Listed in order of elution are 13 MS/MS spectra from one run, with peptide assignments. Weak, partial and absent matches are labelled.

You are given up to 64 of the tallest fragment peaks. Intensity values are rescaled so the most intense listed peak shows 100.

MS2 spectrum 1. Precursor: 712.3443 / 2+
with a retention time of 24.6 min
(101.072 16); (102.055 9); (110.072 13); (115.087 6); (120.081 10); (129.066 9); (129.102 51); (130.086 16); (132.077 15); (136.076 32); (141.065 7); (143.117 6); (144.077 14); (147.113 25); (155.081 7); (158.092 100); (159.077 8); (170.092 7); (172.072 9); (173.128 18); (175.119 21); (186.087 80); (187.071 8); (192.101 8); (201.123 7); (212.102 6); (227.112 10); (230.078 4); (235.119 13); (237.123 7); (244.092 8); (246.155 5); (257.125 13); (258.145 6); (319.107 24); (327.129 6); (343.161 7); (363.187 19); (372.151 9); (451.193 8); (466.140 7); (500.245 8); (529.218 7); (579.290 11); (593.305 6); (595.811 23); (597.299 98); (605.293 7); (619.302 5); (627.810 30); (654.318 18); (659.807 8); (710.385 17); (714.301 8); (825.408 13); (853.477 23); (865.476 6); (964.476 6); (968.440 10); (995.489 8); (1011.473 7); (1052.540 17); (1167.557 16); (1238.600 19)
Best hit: (+57.02)-GAADGGLDIPHSEK (prob. 70%)
Identified fragments: 147.113: y(1)+, 363.187: y(3)+, 500.245: y(4)+, 597.299: y(5)+, 710.385: y(6)+, 825.408: y(7)+, 1052.540: y(10)+, 1167.557: y(11)+, 1238.600: y(12)+, 186.087: b(2)+, 257.125: b(3)+, 372.151: b(4)+, 714.301: b(8)+, 129.102: y(1)-H2O+, 130.086: y(1)-NH3+, 258.145: y(2)-H2O+, 579.290: y(5)-H2O+, 158.092: a(2)+, 159.077: internal AD-CO, 187.071: internal AD, 230.078: internal DGG, 235.119: internal PH, 244.092: internal ADG, 343.161: internal DGGL, 451.193: internal PHSE, 102.055: immonium E, 110.072: immonium H

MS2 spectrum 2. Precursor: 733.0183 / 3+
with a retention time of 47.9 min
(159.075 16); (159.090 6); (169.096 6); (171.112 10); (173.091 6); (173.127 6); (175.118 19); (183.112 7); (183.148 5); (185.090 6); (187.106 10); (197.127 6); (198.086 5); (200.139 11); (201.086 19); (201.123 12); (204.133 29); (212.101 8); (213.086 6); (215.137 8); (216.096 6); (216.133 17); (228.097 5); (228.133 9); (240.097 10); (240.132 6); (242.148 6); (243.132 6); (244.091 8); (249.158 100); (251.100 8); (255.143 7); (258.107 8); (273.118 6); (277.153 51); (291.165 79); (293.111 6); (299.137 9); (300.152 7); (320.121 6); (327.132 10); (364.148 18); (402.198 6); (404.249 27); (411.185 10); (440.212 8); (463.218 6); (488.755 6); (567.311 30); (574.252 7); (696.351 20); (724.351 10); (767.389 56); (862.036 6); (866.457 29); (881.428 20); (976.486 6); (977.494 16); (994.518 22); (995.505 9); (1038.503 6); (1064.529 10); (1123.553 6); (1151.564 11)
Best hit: none found

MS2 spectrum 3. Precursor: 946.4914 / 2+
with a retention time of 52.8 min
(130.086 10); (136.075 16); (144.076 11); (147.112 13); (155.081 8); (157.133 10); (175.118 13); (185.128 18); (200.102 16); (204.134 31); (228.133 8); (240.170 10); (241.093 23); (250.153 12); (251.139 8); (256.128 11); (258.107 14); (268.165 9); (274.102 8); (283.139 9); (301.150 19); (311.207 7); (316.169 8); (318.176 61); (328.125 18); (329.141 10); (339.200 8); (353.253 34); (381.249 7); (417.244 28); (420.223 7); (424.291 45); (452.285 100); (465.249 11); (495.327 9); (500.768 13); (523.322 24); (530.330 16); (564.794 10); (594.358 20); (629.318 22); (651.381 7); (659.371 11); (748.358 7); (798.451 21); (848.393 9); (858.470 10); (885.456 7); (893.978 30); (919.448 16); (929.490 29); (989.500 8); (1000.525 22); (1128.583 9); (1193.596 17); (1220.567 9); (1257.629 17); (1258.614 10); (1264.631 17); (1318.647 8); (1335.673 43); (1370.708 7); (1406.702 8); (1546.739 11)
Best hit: not identified

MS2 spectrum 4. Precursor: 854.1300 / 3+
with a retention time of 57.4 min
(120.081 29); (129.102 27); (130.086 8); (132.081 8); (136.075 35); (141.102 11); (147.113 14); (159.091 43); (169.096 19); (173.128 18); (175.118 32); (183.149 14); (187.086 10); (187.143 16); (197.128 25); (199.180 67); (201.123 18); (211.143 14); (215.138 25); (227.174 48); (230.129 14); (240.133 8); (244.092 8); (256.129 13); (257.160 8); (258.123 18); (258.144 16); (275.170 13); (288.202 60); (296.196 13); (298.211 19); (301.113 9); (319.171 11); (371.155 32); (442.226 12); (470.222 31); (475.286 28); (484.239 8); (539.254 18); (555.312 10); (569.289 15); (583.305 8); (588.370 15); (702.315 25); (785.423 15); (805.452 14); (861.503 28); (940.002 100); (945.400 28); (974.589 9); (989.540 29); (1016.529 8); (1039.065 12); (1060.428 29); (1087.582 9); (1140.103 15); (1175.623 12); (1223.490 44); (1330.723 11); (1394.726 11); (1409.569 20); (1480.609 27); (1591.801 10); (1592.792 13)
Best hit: IPASDVVPGDVVVLGTGDRVPGD(+57.02)IR (prob. 20%); alternatively IPASDVVPGDVVVLGTGD(+57.02)RVPGDIR (prob. 15%)
Identified fragments (top candidate): 175.118: y(1)+, 288.202: y(2)+, 805.452: y(15)++, 940.002: y(18)++, 989.540: y(19)++, 1039.065: y(20)++, 1140.103: y(22)++, 1175.623: y(23)++, 211.143: b(2)+, 484.239: b(5)+, 583.305: b(6)+, 1394.726: y(13)-NH3+, 1087.582: y(21)-H2O++, 183.149: a(2)+, 555.312: a(6)+, 256.129: internal PAS, 296.196: internal VVP, 298.211: internal VVV, 371.155: internal PASD, 470.222: internal PASDV, 569.289: internal PASDVV

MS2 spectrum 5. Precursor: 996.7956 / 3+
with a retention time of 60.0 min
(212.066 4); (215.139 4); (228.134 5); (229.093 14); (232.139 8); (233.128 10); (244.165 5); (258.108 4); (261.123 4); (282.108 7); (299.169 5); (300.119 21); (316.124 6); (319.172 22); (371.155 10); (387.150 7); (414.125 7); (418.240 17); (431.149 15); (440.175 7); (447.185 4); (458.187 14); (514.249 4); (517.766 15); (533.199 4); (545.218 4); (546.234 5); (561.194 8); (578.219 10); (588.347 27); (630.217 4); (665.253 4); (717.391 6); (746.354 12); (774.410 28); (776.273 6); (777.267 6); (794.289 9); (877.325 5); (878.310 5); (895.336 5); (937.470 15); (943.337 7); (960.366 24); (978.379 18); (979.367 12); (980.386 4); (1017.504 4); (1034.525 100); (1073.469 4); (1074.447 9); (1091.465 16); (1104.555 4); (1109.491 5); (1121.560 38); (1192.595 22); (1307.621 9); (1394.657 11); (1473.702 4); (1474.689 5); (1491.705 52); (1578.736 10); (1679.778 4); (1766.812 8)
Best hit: (+57.02)-GNSDFSETTIISTSPSDASPYGEGIVSGR (prob. 55%)
Identified fragments: 232.139: y(2)+, 319.172: y(3)+, 418.240: y(4)+, 588.347: y(6)+, 717.391: y(7)+, 774.410: y(8)+, 937.470: y(9)+, 1034.525: y(10)+, 517.766: y(10)++, 1121.560: y(11)+, 1192.595: y(12)+, 1307.621: y(13)+, 1394.657: y(14)+, 1491.705: y(15)+, 746.354: y(15)++, 1578.736: y(16)+, 1679.778: y(17)+, 1766.812: y(18)+, 229.093: b(2)+, 316.124: b(3)+, 431.149: b(4)+, 578.219: b(5)+, 665.253: b(6)+, 794.289: b(7)+, 895.336: b(8)+, 1017.504: y(10)-NH3+, 1473.702: y(15)-H2O+, 1474.689: y(15)-NH3+, 212.066: b(2)-NH3+, 414.125: b(4)-NH3+, 561.194: b(5)-NH3+, 776.273: b(7)-H2O+, 777.267: b(7)-NH3+, 877.325: b(8)-H2O+, 878.310: b(8)-NH3+, 978.379: b(9)-H2O+, 979.367: b(9)-NH3+, 1091.465: b(10)-H2O+, 215.139: internal TI, 233.128: internal PY-CO, 261.123: internal PY, 282.108: internal PSD-H2O, 300.119: internal PSD, 371.155: internal PSDA, 387.150: internal SPSD, 447.185: internal PYGE, 458.187: internal PSDAS

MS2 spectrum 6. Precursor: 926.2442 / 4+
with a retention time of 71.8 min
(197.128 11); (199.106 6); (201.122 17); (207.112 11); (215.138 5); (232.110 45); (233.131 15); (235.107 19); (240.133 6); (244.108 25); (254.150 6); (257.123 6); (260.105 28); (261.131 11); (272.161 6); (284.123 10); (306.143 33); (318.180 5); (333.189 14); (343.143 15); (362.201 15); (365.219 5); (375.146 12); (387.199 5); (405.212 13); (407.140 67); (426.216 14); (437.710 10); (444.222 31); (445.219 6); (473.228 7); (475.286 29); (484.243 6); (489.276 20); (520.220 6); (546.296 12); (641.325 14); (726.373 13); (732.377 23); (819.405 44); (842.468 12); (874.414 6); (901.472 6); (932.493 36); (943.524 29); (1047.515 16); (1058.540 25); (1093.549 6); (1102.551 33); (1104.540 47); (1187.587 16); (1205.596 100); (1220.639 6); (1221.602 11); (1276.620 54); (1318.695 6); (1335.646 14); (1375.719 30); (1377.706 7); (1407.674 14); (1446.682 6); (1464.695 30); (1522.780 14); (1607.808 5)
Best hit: SFAVLTLDPALTVAVPEGTVISGKNED(+57.02)GSTVSGTALK (prob. 20%); alternatively SFAVLTLDPALTVAVPEGTVISGKNE(+57.02)DGSTVSGTALK (prob. 15%)
Identified fragments (top candidate): 1221.602: y(12)+, 1335.646: y(13)+, 732.377: y(14)++, 1607.808: y(16)+, 1102.551: y(22)++, 1187.587: y(24)++, 235.107: b(2)+, 306.143: b(3)+, 405.212: b(4)+, 1446.682: y(14)-NH3+, 901.472: y(18)-H2O++, 1093.549: y(22)-H2O++, 387.199: b(4)-H2O+, 207.112: a(2)+

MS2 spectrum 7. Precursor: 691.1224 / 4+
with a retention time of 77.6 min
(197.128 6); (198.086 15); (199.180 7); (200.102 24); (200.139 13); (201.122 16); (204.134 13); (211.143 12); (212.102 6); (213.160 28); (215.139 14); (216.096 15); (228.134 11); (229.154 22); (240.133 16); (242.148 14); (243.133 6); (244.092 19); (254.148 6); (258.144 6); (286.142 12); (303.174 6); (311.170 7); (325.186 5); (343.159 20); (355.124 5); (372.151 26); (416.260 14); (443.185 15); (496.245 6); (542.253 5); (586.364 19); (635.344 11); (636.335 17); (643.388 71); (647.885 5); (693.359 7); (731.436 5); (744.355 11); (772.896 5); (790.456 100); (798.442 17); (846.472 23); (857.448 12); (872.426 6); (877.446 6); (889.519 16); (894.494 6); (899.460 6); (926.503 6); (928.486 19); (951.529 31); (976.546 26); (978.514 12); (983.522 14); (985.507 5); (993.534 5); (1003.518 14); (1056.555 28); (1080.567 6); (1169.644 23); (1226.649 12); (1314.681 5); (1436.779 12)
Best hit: AQD(+57.02)AVLATRPFSETLQSVFGGLIQR (prob. 70%); alternatively (+57.02)-AQDAVLATRPFSETLQSVFGGLIQR (prob. 15%)
Identified fragments (top candidate): 303.174: y(2)+, 416.260: y(3)+, 586.364: y(5)+, 643.388: y(6)+, 790.456: y(7)+, 889.519: y(8)+, 976.546: y(9)+, 200.102: b(2)+, 372.151: b(3)+, 443.185: b(4)+, 542.253: b(5)+, 983.522: b(9)+, 1080.567: b(10)+, 1314.681: b(12)+, 772.896: b(14)++, 355.124: b(3)-NH3+, 228.134: internal GGL, 343.159: internal D(+57.02)AV

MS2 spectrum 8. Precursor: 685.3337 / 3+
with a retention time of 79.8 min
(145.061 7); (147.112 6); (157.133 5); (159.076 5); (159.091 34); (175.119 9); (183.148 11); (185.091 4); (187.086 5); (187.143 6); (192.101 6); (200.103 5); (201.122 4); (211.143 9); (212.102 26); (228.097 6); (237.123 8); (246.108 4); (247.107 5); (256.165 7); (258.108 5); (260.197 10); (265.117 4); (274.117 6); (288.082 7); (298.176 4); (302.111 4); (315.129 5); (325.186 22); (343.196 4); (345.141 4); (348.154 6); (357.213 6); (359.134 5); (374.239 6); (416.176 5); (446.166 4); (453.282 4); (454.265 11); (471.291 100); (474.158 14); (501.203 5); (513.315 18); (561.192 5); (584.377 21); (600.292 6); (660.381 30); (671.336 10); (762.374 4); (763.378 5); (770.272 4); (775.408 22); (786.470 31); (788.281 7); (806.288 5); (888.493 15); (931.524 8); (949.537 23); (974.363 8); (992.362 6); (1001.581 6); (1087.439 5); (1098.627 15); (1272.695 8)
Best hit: SGTSWDD(+57.02)WLYTTLPNLK (prob. 35%); alternatively SGTSWD(+57.02)DWLYTTLPNLK (prob. 35%)
Identified fragments (top candidate): 147.112: y(1)+, 260.197: y(2)+, 374.239: y(3)+, 471.291: y(4)+, 584.377: y(5)+, 786.470: y(7)+, 949.537: y(8)+, 145.061: b(2)+, 246.108: b(3)+, 806.288: b(7)+, 357.213: y(3)-NH3+, 453.282: y(4)-H2O+, 454.265: y(4)-NH3+, 931.524: y(8)-H2O+, 228.097: b(3)-H2O+, 315.129: b(4)-H2O+, 501.203: b(5)-H2O+, 788.281: b(7)-H2O+, 974.363: b(8)-H2O+, 1087.439: b(9)-H2O+, 159.076: internal GT, 183.148: internal LP-CO, 211.143: internal LP, 212.102: internal PN, 237.123: internal YT-CO, 247.107: internal YT-H2O, 265.117: internal YT, 274.117: internal SW, 288.082: internal DD(+57.02), 302.111: internal WD, 325.186: internal LPN, 359.134: internal D(+57.02)W, 474.158: internal WDD(+57.02), 561.192: internal SWDD(+57.02), 159.091: immonium W

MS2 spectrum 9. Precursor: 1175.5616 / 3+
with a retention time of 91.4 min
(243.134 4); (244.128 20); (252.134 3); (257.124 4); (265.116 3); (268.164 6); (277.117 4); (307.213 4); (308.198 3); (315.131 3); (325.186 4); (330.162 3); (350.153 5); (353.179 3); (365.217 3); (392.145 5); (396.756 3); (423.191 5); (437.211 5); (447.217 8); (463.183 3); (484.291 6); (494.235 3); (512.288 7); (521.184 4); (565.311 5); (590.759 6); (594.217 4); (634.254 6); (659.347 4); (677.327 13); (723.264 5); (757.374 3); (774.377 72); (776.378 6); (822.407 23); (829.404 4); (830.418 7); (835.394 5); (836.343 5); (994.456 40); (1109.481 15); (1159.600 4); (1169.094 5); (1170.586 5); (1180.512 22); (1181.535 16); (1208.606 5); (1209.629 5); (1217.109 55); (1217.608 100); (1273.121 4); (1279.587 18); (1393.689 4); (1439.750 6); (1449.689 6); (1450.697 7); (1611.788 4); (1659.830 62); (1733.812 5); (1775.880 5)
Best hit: MAFEDELGAQPPLGFFDPLGLVADGDQEKFDR (prob. 90%)
Modifications: none
Theoretical neutral mass: 3523.6606 Da
Precursor mass error: +0.7 ppm
Bond coverage: 14 of 31
Identified fragments: 437.211: y(3)+, 565.311: y(4)+, 822.407: y(6)+, 994.456: y(8)+, 1109.481: y(9)+, 1180.512: y(10)+, 590.759: y(10)++, 1279.587: y(11)+, 1449.689: y(13)+, 1659.830: y(15)+, 830.418: y(15)++, 1217.109: y(22)++, 350.153: b(3)+, 594.217: b(5)+, 723.264: b(6)+, 836.343: b(7)+, 677.327: y(5)-NH3+, 1208.606: y(22)-NH3++, 243.134: internal EL, 257.124: internal GAQ, 268.164: internal PLG, 277.117: internal FE, 308.198: internal PPL, 365.217: internal PPLG, 392.145: internal FED, 463.183: internal AFED, 512.288: internal PPLGF, 521.184: internal FEDE, 1217.608: y(22)++ isotope, 1450.697: y(13)+ isotope

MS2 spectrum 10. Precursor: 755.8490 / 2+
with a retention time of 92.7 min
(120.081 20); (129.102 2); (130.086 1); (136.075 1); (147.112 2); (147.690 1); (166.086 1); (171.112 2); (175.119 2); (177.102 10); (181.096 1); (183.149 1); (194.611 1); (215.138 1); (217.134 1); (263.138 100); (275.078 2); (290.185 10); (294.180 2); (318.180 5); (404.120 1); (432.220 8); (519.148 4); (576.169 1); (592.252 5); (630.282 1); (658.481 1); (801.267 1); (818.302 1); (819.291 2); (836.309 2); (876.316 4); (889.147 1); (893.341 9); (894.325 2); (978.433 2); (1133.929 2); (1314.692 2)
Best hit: (+57.02)-FINC(+57.02)EDGLEIPF (prob. 75%)
Identified fragments: 166.086: y(1)+, 263.138: y(2)+, 318.180: b(2)+, 432.220: b(3)+, 592.252: b(4)+, 893.341: b(7)+, 818.302: b(6)-H2O+, 819.291: b(6)-NH3+, 876.316: b(7)-NH3+, 177.102: a(1)+, 290.185: a(2)+, 171.112: internal GL, 275.078: internal NC(+57.02), 404.120: internal NC(+57.02)E, 519.148: internal NC(+57.02)ED, 120.081: immonium F

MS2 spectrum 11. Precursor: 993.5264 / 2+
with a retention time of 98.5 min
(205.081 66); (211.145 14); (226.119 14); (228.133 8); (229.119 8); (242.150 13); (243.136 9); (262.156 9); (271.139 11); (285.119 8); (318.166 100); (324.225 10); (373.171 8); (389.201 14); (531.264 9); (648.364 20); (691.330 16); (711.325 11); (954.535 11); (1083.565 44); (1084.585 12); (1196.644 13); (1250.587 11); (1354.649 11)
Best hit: QAAVTQELLEIVSGASALE(+57.02) (prob. 40%)
Identified fragments: 205.081: y(1)+, 318.166: y(2)+, 389.201: y(3)+, 691.330: y(7)+, 271.139: b(3)+, 954.535: b(9)+, 1083.565: b(10)+, 1196.644: b(11)+, 711.325: b(7)-NH3+, 242.150: internal AAV, 243.136: internal EL

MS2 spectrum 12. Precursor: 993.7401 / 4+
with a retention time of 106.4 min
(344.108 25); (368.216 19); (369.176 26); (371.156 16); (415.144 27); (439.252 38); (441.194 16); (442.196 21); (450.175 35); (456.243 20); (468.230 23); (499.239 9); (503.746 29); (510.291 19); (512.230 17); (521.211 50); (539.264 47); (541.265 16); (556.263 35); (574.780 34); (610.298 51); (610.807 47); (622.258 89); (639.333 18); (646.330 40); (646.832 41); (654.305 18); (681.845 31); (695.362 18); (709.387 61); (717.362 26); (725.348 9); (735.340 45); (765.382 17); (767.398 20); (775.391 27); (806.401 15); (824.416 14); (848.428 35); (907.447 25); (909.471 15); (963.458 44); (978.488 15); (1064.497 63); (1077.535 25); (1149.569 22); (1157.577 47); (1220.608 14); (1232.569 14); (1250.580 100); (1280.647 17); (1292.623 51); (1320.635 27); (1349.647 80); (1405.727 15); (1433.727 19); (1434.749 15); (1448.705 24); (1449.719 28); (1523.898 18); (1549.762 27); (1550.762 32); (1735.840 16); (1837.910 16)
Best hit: ITP(+15.99)QPGVDPVEAAAAVAGESSTATWTVVWTDLLTAC(+57.02)DR (prob. 20%); alternatively ITPQP(+15.99)GVDPVEAAAAVAGESSTATWTVVWTDLLTAC(+57.02)DR (prob. 20%)
Identified fragments (top candidate): 450.175: y(3)+, 521.211: y(4)+, 622.258: y(5)+, 735.340: y(6)+, 848.428: y(7)+, 963.458: y(8)+, 1064.497: y(9)+, 1250.580: y(10)+, 1349.647: y(11)+, 1448.705: y(12)+, 1549.762: y(13)+, 775.391: y(13)++, 1735.840: y(14)+, 456.243: b(4)+, 709.387: b(7)+, 824.416: b(8)+, 1149.569: b(11)+, 1220.608: b(12)+, 1433.727: b(15)+, 1232.569: y(10)-H2O+, 806.401: b(8)-H2O+, 1405.727: a(15)+, 369.176: internal PGVD, 441.194: internal DPVE, 1449.719: y(12)+ isotope, 1550.762: y(13)+ isotope

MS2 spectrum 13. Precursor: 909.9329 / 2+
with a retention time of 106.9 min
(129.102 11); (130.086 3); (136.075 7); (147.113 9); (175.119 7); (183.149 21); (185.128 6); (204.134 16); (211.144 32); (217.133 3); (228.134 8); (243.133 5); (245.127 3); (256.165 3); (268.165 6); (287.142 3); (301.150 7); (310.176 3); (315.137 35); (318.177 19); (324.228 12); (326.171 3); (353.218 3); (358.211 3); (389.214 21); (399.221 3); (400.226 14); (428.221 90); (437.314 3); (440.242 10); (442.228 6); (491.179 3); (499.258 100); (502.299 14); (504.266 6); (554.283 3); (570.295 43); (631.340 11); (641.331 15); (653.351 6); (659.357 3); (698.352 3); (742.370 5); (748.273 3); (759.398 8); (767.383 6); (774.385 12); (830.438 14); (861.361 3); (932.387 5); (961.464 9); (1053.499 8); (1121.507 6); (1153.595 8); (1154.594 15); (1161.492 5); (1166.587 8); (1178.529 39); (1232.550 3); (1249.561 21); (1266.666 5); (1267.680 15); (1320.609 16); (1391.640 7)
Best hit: no peptide assigned

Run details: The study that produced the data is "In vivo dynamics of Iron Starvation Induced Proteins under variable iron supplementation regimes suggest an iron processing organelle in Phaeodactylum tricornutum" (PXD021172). Source species: Phaeodactylum tricornutum. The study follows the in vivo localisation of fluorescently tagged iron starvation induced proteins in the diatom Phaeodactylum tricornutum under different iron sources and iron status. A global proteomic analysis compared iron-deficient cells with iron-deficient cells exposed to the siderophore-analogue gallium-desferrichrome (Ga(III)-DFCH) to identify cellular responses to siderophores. Recorded for this sample: material: cells. enzyme=trypsin. Source instrument: Q Exactive Plus.